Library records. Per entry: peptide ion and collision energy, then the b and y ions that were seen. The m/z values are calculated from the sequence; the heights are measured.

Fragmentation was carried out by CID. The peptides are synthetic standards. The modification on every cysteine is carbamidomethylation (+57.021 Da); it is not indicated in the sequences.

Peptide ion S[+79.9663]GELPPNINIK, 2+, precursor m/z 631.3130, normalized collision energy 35
<pre>
pico 225.027 intens. 8 <b2>
pico 354.070 intens. 54 <b3>
pico 374.240 intens. 3 <y3>
pico 398.240 intens. 2 <y7++>
pico 454.782 intens. 6 <y8++>
pico 467.154 intens. 20 <b4>
pico 487.324 intens. 1 <y4>
pico 564.207 intens. 1 <b5>
pico 698.420 intens. 3 <y6>
pico 775.302 intens. 1 <b7>
pico 795.472 intens. 100 <y7>
pico 888.386 intens. 2 <b8>
pico 908.556 intens. 20 <y8>
pico 1115.513 intens. 2 <b10>
</pre>

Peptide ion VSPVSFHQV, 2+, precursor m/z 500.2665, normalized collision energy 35
<pre>
pico 187.108 intens. 3 <b2>
pico 383.229 intens. 6 <b4>
pico 407.216 intens. 100 <y7++>
pico 441.727 intens. 7 <b8++>
pico 450.732 intens. 5 <y8++>
pico 470.261 intens. 1 <b5>
pico 530.272 intens. 2 <y4>
pico 617.329 intens. 6 <b6>
pico 716.373 intens. 1 <y6>
pico 813.425 intens. 9 <y7>
</pre>

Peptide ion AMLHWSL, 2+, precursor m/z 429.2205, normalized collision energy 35
<pre>
pico 132.102 intens. 16 <y1>
pico 203.085 intens. 28 <b2>
pico 219.134 intens. 8 <y2>
pico 227.118 intens. 5 <b4++>
pico 271.640 intens. 2 <y4++>
pico 316.169 intens. 5 <b3>
pico 328.182 intens. 2 <y5++>
pico 363.673 intens. 36 <b6++>
pico 393.702 intens. 11 <y6++>
pico 405.213 intens. 14 <y3>
pico 453.228 intens. 10 <b4>
pico 542.272 intens. 11 <y4>
pico 639.307 intens. 11 <b5>
pico 655.356 intens. 100 <y5>
pico 726.339 intens. 69 <b6>
pico 786.397 intens. 6 <y6>
</pre>

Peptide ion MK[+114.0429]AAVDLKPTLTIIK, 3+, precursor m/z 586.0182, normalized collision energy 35
<pre>
pico 260.197 intens. 2 <y2>
pico 374.186 intens. 8 <b2>
pico 393.260 intens. 13 <y7++>
pico 445.223 intens. 4 <b3>
pico 457.308 intens. 5 <y8++>
pico 474.329 intens. 1 <y4>
pico 486.271 intens. 1 <b8++>
pico 513.850 intens. 57 <y9++>
pico 516.260 intens. 4 <b4>
pico 571.363 intens. 4 <y10++>
pico 615.328 intens. 7 <b5>
pico 620.897 intens. 2 <y11++>
pico 656.416 intens. 10 <y12++>
pico 688.460 intens. 2 <y6>
pico 692.387 intens. 34 <b12++>
pico 730.355 intens. 52 <b6>
pico 748.929 intens. 4 <b13++>
pico 785.513 intens. 100 <y7>
pico 805.471 intens. 2 <b14++>
pico 813.003 intens. 7 <y14++>
pico 843.439 intens. 27 <b7>
pico 913.608 intens. 2 <y8>
pico 971.534 intens. 2 <b8>
</pre>

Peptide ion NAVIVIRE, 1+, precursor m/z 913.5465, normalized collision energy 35
<pre>
pico 285.156 intens. 30 <b3>
pico 304.162 intens. 4 <y2>
pico 398.240 intens. 42 <b4>
pico 417.246 intens. 5 <y3>
pico 497.308 intens. 39 <b5>
pico 516.314 intens. 8 <y4>
pico 610.392 intens. 15 <b6>
pico 629.398 intens. 5 <y5>
pico 728.466 intens. 5 <y6>
pico 766.493 intens. 100 <b7>
pico 799.504 intens. 6 <y7>
</pre>